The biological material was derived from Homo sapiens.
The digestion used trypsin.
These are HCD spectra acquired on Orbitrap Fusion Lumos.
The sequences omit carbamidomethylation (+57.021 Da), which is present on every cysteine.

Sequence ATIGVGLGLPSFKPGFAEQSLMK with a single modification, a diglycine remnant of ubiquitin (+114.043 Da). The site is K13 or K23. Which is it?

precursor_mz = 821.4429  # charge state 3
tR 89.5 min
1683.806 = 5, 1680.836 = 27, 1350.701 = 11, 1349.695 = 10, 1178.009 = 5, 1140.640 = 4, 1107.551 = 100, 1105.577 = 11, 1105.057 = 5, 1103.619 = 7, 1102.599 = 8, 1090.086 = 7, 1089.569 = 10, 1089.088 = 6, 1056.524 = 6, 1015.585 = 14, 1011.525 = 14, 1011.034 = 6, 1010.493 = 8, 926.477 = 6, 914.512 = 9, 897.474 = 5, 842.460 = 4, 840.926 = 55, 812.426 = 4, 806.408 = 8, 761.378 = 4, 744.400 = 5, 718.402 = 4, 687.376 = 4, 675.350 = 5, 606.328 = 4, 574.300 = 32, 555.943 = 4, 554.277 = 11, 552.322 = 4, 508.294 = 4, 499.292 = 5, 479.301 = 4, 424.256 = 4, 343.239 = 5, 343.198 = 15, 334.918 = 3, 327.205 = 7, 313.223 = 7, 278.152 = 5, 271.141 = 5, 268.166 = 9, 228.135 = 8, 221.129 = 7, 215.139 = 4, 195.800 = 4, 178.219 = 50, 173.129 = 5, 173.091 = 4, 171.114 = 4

The ions y10^2+ at 554.277, y7 at 806.408 and y10 at 1107.551 fit K13 and not K23. K13 is the site: ATIGVGLGLPSFK[+114.0429]PGFAEQSLMK.

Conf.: 99%
Peak annotations:
| m/z | ion |
|---|---|
| 278.15 | y2 +MK |
| 606.33 | y5 +QSL |
| 806.41 | y7 +AE |
| 1010.49 | y9 +GF |
| 1107.55 | y10 +P |
| 554.28 | y10^2+ |
| 1349.70 | y11 +K[+114.0429] |
| 675.35 | y11^2+ |
| 1680.84 | y14 +PSF |
| 840.93 | y14^2+ |
| 897.47 | y15^2+ +L |
| 1011.03 | y18^2+ +GLG |
| 1089.09 | y20^2+ +GV |
| 173.09 | b2 +AT |
| 343.20 | b4 +IG |
| 499.29 | b6 +VG |
| 268.17 | b3-18 |
| 424.26 | b5-18 |
| 718.40 | b14-17^2+ |
| 171.11 | int(IG) |
| 215.14 | int(TI) |
| 228.14 | int(GLG) |
| 327.21 | int(IGVG) |
| 574.30 | int(PSFK[+114.0429]) |
| 1350.70 | y11 M+1 |